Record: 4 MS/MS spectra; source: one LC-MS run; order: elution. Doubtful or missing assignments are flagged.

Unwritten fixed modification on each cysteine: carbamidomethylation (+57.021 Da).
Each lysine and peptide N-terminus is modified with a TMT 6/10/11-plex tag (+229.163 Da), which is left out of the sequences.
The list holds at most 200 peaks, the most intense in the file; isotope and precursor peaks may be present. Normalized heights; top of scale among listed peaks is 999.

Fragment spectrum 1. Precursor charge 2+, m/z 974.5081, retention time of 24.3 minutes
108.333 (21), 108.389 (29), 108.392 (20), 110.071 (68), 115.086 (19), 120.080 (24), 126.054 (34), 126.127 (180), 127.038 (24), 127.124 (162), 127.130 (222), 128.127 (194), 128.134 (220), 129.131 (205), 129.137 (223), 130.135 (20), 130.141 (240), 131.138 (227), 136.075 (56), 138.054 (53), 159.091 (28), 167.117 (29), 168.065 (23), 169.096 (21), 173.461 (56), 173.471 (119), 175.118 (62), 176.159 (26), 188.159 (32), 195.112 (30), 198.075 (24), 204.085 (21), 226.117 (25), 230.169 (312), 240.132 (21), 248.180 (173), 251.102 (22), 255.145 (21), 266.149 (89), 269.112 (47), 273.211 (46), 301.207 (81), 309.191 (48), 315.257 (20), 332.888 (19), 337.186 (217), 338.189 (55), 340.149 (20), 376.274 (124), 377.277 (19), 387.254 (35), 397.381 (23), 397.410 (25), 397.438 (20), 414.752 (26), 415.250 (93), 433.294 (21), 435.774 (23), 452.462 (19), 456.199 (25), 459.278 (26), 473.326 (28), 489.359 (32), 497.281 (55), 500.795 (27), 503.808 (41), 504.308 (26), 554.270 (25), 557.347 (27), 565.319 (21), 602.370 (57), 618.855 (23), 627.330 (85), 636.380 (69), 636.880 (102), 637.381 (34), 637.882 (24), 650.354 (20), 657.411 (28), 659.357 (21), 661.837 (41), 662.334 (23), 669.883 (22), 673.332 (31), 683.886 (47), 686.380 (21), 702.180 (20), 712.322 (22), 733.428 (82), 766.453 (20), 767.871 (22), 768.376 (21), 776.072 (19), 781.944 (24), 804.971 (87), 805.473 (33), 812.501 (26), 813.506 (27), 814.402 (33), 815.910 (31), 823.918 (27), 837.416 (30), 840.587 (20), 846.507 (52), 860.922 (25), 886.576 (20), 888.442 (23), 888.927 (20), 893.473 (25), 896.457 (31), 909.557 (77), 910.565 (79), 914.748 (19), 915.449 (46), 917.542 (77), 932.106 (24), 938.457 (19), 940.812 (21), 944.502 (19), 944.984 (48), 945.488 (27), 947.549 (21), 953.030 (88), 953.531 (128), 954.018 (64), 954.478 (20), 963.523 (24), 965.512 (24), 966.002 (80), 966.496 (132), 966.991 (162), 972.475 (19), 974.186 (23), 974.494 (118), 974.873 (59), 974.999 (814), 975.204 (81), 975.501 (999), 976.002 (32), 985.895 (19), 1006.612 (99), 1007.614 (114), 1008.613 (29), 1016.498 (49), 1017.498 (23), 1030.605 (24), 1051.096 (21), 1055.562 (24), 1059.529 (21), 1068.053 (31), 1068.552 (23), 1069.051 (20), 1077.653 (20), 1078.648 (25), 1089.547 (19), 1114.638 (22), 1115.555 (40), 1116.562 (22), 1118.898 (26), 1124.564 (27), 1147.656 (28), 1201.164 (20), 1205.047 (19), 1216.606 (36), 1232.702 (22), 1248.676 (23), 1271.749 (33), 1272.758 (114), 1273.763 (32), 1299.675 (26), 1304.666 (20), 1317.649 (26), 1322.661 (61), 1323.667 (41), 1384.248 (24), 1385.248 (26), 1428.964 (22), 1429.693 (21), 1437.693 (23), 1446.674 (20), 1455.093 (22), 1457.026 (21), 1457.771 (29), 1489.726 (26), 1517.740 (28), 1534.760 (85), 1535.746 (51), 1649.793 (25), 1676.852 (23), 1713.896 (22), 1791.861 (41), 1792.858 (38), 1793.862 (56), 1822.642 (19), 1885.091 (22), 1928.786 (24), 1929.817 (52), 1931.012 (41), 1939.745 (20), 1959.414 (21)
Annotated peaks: nothing assigned
Proposed sequence: unknown
Precursor neutral mass: 1947.002 Da

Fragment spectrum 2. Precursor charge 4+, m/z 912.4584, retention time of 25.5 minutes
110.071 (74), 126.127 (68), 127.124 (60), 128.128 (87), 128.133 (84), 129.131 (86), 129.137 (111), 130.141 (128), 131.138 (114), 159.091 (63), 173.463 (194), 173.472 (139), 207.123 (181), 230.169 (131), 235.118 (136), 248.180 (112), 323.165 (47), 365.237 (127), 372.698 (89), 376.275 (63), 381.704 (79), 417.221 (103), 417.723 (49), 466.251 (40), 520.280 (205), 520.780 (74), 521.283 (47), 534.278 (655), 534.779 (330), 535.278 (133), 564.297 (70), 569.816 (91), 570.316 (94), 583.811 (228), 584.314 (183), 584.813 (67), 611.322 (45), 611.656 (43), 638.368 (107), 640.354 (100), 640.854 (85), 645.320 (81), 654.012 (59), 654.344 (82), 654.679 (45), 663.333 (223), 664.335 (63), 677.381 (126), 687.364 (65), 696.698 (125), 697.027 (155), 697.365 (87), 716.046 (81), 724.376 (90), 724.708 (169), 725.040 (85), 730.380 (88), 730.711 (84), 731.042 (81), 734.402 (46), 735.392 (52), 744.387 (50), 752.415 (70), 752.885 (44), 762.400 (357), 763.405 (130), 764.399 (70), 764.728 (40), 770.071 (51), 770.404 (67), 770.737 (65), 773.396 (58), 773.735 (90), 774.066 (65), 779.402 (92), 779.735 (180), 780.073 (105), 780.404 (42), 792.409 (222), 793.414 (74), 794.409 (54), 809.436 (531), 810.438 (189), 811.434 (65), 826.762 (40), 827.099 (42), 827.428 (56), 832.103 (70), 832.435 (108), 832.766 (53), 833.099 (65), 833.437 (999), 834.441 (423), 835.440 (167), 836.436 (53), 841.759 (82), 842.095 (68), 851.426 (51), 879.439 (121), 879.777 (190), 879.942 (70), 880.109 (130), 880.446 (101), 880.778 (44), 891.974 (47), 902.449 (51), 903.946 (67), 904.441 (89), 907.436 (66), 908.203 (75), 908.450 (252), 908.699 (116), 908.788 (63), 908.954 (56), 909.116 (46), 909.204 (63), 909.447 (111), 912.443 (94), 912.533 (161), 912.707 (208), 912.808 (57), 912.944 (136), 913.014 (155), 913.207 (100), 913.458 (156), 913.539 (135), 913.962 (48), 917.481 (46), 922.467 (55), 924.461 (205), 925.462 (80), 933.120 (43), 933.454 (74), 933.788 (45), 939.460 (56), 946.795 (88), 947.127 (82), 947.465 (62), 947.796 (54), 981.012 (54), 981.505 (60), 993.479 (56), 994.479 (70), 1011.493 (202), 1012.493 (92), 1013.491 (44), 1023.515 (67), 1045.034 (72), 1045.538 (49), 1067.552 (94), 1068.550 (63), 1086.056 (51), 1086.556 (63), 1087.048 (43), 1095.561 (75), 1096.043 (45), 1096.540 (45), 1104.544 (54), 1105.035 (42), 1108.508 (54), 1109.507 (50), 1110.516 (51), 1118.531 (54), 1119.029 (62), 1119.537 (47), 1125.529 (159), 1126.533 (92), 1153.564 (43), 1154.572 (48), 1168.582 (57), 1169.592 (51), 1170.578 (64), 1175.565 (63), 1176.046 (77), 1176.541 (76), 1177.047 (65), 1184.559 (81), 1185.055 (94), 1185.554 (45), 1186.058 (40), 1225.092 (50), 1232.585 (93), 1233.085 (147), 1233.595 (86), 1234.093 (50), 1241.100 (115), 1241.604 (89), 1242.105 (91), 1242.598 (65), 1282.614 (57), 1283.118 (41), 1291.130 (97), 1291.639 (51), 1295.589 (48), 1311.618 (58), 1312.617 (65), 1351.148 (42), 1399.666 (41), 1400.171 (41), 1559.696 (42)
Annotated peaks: nothing assigned
Proposed sequence: no reliable match
Precursor neutral mass: 3645.804 Da

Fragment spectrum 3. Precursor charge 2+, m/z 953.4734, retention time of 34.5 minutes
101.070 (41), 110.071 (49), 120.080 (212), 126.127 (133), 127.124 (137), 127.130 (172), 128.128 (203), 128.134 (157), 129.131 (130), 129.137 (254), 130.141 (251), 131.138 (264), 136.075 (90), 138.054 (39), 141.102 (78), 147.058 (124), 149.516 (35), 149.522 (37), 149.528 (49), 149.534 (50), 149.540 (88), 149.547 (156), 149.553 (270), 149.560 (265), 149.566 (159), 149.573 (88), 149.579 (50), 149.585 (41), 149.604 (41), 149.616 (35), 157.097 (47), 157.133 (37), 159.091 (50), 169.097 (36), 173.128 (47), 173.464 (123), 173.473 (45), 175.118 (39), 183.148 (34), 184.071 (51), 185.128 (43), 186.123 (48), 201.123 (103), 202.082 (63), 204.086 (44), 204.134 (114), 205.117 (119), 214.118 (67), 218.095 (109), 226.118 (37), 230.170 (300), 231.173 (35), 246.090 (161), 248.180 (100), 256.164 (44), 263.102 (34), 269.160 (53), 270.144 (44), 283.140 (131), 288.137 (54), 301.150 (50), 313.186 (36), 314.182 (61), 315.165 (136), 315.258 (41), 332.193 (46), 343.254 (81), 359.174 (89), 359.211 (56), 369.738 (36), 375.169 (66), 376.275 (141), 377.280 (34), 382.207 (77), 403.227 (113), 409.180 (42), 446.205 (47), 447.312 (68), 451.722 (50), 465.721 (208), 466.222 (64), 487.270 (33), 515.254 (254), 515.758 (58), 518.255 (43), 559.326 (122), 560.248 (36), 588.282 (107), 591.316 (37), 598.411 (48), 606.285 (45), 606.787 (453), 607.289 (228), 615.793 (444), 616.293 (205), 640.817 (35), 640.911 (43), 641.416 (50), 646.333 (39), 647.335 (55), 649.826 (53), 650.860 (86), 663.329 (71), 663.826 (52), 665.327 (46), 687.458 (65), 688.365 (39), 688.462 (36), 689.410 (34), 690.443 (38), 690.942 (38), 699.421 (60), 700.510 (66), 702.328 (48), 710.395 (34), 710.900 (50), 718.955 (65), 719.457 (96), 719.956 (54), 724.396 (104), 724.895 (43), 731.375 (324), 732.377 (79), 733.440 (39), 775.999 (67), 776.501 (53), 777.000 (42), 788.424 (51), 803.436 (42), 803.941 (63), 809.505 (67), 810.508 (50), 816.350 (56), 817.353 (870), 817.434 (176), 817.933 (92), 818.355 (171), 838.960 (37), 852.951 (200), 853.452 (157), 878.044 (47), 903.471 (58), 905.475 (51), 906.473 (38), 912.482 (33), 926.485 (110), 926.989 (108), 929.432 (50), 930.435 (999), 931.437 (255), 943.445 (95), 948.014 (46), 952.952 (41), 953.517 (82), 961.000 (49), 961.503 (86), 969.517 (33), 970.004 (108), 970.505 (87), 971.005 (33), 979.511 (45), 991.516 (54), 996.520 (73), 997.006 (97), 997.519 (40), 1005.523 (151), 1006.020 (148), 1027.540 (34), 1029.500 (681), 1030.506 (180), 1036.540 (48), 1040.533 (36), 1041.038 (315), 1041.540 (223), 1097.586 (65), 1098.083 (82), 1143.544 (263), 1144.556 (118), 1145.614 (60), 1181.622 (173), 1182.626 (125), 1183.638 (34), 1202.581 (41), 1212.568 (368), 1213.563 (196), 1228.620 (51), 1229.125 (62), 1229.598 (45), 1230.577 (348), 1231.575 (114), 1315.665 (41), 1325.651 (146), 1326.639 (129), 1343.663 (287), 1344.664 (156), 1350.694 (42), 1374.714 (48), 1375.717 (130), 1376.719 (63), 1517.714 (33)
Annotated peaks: nothing assigned
Proposed sequence: no peptide assigned
Precursor neutral mass: 1904.932 Da

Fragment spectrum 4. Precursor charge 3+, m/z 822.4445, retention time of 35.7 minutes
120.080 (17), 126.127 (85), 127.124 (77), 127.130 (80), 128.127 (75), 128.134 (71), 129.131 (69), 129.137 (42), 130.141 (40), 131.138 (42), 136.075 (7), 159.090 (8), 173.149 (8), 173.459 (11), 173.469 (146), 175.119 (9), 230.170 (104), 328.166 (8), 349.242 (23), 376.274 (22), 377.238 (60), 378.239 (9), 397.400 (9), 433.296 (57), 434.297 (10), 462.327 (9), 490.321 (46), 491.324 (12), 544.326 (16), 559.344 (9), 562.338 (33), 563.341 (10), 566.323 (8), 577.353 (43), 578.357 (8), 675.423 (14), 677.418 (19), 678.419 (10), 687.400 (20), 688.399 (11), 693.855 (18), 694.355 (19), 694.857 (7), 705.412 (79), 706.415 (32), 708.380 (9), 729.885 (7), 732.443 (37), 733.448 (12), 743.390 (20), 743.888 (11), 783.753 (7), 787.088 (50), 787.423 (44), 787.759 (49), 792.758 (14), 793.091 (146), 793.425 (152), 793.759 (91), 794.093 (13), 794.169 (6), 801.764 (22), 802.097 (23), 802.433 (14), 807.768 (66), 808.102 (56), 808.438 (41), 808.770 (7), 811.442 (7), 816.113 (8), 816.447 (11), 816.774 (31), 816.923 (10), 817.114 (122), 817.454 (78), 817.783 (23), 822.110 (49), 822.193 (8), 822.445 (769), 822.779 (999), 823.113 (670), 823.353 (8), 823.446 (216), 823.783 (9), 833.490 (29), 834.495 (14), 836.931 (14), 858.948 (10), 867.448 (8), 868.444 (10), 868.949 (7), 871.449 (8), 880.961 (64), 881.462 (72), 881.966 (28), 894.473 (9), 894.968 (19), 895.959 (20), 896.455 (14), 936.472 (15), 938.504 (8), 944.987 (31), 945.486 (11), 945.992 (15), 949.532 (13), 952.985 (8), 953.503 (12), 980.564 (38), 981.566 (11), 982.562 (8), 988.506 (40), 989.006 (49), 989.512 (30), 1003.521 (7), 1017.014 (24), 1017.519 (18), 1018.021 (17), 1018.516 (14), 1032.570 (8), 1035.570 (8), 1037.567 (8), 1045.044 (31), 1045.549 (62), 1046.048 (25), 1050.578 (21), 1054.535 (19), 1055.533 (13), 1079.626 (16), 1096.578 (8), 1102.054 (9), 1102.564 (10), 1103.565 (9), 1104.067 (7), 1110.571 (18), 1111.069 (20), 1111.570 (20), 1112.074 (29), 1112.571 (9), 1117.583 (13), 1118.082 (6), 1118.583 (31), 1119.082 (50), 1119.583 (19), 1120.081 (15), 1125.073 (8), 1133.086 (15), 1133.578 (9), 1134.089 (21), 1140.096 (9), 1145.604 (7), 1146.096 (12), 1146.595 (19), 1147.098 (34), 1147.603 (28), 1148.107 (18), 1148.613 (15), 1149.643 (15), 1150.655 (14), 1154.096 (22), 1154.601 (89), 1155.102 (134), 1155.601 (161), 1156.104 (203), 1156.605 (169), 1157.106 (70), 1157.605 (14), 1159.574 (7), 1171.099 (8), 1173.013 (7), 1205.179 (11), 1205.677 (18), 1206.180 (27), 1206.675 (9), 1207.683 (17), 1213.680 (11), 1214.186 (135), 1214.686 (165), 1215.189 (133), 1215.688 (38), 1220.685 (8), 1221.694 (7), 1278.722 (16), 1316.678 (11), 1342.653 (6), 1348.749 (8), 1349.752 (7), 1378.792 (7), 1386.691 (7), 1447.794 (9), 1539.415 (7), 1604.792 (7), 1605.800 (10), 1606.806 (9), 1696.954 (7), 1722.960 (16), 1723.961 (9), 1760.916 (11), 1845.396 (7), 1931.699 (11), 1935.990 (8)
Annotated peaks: nothing assigned
Proposed sequence: no peptide assigned
Precursor neutral mass: 2464.312 Da

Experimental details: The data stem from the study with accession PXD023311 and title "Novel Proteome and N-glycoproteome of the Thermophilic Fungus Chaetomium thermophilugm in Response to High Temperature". organism=Thermochaetoides thermophila. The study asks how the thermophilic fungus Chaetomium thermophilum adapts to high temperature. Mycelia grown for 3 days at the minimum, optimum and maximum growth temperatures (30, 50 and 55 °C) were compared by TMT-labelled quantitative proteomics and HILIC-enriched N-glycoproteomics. The sample: strain: CGMCC 3.17990; material: mycelium; medium: CCM medium; time: 3 days growth; temperature: 30, 50 and 55 °C mixed in one TMT set; fraction: 10. Proteins were digested with trypsin. These are HCD spectra acquired on Q Exactive Plus.